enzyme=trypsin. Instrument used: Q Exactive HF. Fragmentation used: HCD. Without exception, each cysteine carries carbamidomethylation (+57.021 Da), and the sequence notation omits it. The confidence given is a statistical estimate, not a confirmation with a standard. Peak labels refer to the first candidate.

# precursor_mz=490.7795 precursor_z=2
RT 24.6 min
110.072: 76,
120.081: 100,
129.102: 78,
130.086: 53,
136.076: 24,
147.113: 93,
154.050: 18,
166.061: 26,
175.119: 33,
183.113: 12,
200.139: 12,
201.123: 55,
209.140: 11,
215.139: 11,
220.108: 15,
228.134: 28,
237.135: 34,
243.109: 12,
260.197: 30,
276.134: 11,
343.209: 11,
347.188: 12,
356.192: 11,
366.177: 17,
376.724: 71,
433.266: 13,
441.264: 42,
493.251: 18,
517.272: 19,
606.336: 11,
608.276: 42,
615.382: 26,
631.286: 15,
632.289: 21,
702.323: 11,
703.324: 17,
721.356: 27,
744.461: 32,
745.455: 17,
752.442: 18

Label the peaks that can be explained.
imm(H) at 110.072; y1-18 at 129.102; y1-17 at 130.086; y1 at 147.113; a2 at 201.123; internal NQ at 243.109; y2 at 260.197; internal NQI at 356.192; b3 at 366.177; y6^2 at 376.724; y7^2 at 433.266; internal LHNQ at 493.251; b5 at 608.276; y5 at 615.382; b6 at 721.356; y6 at 752.442

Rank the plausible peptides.
DLHNQIIK - very strong, 99%

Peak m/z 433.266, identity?
The ion y7^2 gives the peak at m/z 433.266; it corresponds to the last 7 residues (LHNQIIK), charge 2+.

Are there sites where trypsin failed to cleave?
No site was missed.